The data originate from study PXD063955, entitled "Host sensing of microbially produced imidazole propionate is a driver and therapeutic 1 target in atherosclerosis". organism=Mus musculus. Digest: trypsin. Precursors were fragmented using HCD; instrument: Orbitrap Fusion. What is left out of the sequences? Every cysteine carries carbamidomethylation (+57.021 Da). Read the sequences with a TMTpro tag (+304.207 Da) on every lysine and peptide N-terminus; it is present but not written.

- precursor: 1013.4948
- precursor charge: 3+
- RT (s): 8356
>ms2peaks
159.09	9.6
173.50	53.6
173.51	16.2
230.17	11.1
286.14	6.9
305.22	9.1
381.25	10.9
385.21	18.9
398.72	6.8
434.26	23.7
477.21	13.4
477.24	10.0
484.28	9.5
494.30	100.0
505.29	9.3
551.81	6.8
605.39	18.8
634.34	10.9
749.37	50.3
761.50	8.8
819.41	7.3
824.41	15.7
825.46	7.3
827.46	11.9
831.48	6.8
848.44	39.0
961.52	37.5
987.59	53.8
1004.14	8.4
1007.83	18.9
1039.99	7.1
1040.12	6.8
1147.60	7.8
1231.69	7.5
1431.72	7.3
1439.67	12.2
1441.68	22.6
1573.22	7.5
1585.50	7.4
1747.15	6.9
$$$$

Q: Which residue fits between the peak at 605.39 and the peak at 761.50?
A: The gap is 156.11, which matches arginine (R), residue mass 156.10.

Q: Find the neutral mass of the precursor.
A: That works out to 3037.463 Da: (m/z − 1.00728) × 3.

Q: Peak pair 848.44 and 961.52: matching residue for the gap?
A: The gap is 113.08, which matches leucine or isoleucine (L/I), residue mass 113.08.

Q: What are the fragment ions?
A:
- y6(2+), 494.30
- y6, 987.59
- b4, 749.37
- b5, 848.44
- b6, 961.52
- b1, 434.26
- prec-NH3(3+), 1007.83
- y3, 605.39
- y12(2+), 824.41
- b3, 634.34
- y4(2+), 381.25
- immonium W, 159.09
- b2, 505.29
- intact tag, 305.22
- y4, 761.50
- b7, 1147.60
- y7(2+), 551.81

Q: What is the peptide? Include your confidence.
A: EAEDVIWEDSEAEEDPERPGK
Match probability: 0.99

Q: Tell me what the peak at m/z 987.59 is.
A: At m/z 987.59: y6, corresponding to the last 6 residues (PERPGK), charge 1+.

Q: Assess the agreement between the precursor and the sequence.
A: The expected m/z is 1013.4956, making the error -0.8 ppm.

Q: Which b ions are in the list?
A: b1, b2, b3, b4, b5, b6 and b7.